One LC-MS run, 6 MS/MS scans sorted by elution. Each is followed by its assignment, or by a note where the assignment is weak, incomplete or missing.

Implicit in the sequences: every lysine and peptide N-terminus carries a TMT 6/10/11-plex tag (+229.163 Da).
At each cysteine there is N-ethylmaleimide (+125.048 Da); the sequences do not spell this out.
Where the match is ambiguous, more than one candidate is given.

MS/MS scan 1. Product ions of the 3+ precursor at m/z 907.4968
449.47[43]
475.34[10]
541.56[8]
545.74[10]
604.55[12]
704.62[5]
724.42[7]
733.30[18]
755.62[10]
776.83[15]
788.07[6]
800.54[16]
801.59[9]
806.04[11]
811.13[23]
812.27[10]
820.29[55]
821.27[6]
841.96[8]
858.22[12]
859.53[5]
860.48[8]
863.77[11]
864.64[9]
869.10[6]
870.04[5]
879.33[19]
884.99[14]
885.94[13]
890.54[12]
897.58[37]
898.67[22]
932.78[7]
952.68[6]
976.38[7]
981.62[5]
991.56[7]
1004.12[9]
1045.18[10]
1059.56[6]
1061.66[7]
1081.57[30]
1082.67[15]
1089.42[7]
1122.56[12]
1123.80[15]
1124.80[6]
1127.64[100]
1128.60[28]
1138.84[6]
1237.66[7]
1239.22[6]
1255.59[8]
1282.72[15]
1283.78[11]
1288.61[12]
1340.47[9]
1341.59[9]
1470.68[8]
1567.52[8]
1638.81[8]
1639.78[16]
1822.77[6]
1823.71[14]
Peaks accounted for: 475.34 is y2 +VK, 604.55 is y3 +E, 800.54 is y5 +PV, 897.58 is y6 +P, 449.47 is y6²⁺, 1081.57 is y8 +PS, 541.56 is y8²⁺, 1255.59 is y10 +SS, 788.07 is y16³⁺, 863.77 is b3 +EKF, 545.74 is b5²⁺ +PE, 776.83 is b8²⁺ +FCS, 1638.81 is b9 +S, 820.29 is b9²⁺, 1822.77 is b11 +PS, 1237.66 is y10-H2O, 811.13 is b9-H2O²⁺, 859.53 is b10-H2O²⁺, 1061.66 is a5, 733.30 is b7²⁺ or y11-H2O²⁺, 801.59 is y5 13C, 898.67 is y6 13C, 1082.67 is y8 13C
Call: EKFPEFCSSPSPPVEVK via the M+1 peak
Probability correct: 99%

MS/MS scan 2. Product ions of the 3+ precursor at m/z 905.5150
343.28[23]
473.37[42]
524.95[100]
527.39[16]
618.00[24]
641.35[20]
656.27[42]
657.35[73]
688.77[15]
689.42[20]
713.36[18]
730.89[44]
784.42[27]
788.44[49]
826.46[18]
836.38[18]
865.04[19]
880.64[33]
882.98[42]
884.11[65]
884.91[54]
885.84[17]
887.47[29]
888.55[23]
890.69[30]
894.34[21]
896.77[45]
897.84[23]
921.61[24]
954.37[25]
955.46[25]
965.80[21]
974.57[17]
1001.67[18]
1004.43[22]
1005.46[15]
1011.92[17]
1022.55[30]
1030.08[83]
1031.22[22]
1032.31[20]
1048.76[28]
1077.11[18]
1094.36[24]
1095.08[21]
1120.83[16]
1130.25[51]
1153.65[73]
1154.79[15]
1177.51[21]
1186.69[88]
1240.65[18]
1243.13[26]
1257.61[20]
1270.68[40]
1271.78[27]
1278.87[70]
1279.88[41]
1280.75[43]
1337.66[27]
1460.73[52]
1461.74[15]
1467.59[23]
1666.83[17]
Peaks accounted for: 1048.76 is y6, 524.95 is y6²⁺, 618.00 is y8²⁺ +AD, 1460.73 is y10 +PE, 730.89 is y10²⁺, 880.64 is y13²⁺ +PTT, 965.80 is y15²⁺ +NG, 1001.67 is y16²⁺ +A, 1030.08 is y17²⁺ +G, 1094.36 is y18²⁺ +E, 1130.25 is y19²⁺ +A, 1186.69 is y20²⁺ +I, 343.28 is b1 +I, 527.39 is b3 +IA, 656.27 is b4 +E, 713.36 is b5 +G, 784.42 is b6 +A, 955.46 is b8 +NG, 1153.65 is b10 +PT, 1666.83 is b15, 1270.68 is b20²⁺, 1154.79 is b10 13C, 1461.74 is y10 13C
Call: IIAEGANGPTTPEADKIFLE(+14.02)R
Probability correct: 85%
Alternative assignments: something unlisted 15%

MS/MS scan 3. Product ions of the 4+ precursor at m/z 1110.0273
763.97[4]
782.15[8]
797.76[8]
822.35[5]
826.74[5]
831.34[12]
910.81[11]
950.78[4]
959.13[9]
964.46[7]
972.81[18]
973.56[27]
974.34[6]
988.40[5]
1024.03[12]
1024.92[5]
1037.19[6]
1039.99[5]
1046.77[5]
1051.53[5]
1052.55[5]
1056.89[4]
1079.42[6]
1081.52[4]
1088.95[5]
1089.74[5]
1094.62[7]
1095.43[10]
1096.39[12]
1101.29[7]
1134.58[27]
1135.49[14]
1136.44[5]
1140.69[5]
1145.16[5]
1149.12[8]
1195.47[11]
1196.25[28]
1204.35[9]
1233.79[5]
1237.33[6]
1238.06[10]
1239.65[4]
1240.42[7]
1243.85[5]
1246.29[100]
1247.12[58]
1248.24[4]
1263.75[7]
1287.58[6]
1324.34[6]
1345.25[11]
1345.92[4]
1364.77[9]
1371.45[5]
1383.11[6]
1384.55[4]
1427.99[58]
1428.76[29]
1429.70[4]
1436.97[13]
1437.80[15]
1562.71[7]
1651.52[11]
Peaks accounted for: 1134.58 is y10, 1263.75 is y11 +E, 1364.77 is y12 +T, 1562.71 is y14 +PT, 782.15 is y14²⁺, 988.40 is b6, 1287.58 is b9 +LGE, 1195.47 is b16²⁺, 1246.29 is b17²⁺ +T, 1436.97 is b20²⁺ +PGC, 1651.52 is b24²⁺, 1427.99 is b20-H2O²⁺, 1135.49 is y10 13C
Call: SQDCEALGESEWDLDKTPGCPTTEPSDTAFLLDR via the M+2 peak
Probability correct: 90%

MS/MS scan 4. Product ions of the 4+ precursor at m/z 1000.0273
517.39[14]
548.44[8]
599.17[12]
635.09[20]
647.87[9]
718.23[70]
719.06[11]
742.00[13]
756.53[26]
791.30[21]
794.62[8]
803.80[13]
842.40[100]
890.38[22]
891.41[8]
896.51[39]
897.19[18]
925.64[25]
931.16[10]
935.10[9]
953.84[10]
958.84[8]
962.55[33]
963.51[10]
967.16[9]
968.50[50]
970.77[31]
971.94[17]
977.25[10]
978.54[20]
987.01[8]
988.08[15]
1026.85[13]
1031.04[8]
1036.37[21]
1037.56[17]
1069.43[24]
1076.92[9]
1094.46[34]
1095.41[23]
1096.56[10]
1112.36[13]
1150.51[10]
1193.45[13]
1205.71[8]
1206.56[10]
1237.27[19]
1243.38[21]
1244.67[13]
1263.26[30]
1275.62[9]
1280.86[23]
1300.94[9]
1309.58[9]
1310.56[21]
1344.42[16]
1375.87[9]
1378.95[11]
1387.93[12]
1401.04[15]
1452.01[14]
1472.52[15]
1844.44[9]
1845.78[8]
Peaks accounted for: 791.30 is y6, 890.38 is y7 +V, 1094.46 is y9 +GF, 1309.58 is y11 +SQ, 1472.52 is y12 +Y, 794.62 is y13²⁺ +D, 1243.38 is y19²⁺, 1300.94 is y20²⁺ +D, 1401.04 is y22²⁺ +TV, 517.39 is b4²⁺, 599.17 is b5²⁺ +Y, 756.53 is b8²⁺ +TVD, 935.10 is b9²⁺ +K, 970.77 is b10²⁺ +A, 1076.92 is b12²⁺ +PD, 1112.36 is b13²⁺ +A, 742.00 is b13³⁺, 842.40 is b15³⁺ +WD, 1344.42 is b16²⁺ +Y, 896.51 is b16³⁺, 1387.93 is b17²⁺ +S, 925.64 is b17³⁺, 1452.01 is b18²⁺ +Q, 968.50 is b18³⁺, 1036.37 is b20³⁺ +GF, 1069.43 is b21³⁺ +V, 1150.51 is b23³⁺ +NE, 1193.45 is b24³⁺ +E, 1845.78 is b25-H2O²⁺, 891.41 is y7 13C, 1095.41 is y9 13C
Call: FKLWYTVDKAPDAWDYSQGFVNEEMIR via the M+1 peak
Probability correct: 98%

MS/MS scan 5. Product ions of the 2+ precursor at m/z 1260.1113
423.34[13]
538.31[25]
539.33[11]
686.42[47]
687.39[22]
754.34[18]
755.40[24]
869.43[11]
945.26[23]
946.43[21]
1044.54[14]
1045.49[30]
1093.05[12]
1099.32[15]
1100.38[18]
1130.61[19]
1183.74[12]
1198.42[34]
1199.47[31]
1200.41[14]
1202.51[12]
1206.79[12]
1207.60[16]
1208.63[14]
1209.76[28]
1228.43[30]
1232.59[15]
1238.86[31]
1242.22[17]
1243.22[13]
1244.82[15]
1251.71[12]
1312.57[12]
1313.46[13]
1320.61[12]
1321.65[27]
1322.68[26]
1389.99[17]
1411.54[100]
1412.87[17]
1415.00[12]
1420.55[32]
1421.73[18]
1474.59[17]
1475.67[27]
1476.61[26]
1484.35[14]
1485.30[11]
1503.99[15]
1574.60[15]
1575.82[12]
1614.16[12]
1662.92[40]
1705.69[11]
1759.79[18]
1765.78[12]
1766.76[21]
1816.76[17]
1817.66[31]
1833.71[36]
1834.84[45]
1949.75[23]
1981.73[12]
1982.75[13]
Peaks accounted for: 423.34 is y3 +FTR, 538.31 is y4 +D, 754.34 is y6 +TD, 869.43 is y7 +D, 1099.32 is y9 +TE, 1198.42 is y10 +V, 1474.59 is y12 +YI, 1833.71 is y15 +Q(+0.98)MV, 686.42 is b4, 1045.49 is b7 +Q(+0.98)MV, 1321.65 is b9 +YI, 1420.55 is b10 +V, 1765.78 is b13 +TED, 1981.73 is b15 +TD, 1816.76 is y15-NH3, 539.33 is y4 13C, 687.39 is b4 13C, 1199.47 is y10 13C, 1322.68 is b9 13C, 1421.73 is b10 13C, 1834.84 is y15 13C, 1982.75 is b15 13C
Call: NNIDQ(+0.98)MVYIVTEDTDDFTR
Probability correct: 55%
Alternative assignments: NNIDQMVYIVTEDTDDFTR via the M+1 peak 15%; N(+0.98)NIDQMVYIVTEDTDDFTR 10%; something unlisted 20%
Deamidation and a 13C precursor both add about 1 Da.

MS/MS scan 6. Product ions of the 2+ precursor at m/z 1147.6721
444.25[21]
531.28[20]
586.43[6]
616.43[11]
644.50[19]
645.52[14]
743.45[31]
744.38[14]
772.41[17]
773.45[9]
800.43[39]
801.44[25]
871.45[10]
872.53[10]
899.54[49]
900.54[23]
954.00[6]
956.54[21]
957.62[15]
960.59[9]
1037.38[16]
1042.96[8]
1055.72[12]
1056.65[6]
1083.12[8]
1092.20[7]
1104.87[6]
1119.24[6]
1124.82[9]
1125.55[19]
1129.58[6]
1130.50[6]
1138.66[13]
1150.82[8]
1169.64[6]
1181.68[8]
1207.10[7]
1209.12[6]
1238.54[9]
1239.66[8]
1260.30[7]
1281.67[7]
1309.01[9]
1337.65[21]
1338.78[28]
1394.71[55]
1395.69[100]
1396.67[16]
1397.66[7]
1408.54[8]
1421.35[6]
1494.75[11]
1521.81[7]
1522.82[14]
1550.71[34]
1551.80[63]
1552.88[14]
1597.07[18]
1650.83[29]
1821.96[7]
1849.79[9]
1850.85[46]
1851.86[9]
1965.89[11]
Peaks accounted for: 586.43 is y5, 772.41 is y6 +W, 1055.72 is y9 +GLL, 1338.78 is y12 +PAN(+0.98), 1395.69 is y13 +G, 1494.75 is y14 +V, 1551.80 is y15 +G, 1650.83 is y16 +V, 1850.85 is y18 +SL, 444.25 is b2 +VD, 531.28 is b3 +S, 644.50 is b4 +L, 743.45 is b5 +V, 800.43 is b6 +G, 899.54 is b7 +V, 956.54 is b8 +G, 1239.66 is b11 +PAN(+0.98), 1522.82 is b14 +GLL, 1821.96 is b16 +WI, 616.43 is a4, 871.45 is a7, 1138.66 is precursor-H2O²⁺, 744.38 is b5 13C, 773.45 is y6 13C, 801.44 is b6 13C, 900.54 is b7 13C, 957.62 is b8 13C, 1056.65 is y9 13C, 1396.67 is y13 13C, 1552.88 is y15 13C, 1851.86 is y18 13C
Call: VDSLVGVGPAN(+0.98)GLLWIGLQR
Probability correct: 70%
Alternative assignments: VDSLVGVGPANGLLWIGLQR via the M+1 peak 20%
Deamidation and a 13C precursor both add about 1 Da.

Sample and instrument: Source organism: Mus musculus. Digested with trypsin. Fragmentation was carried out by CID, with LTQ Orbitrap Velos as the instrument. Fragment tolerance: 0.5 m/z.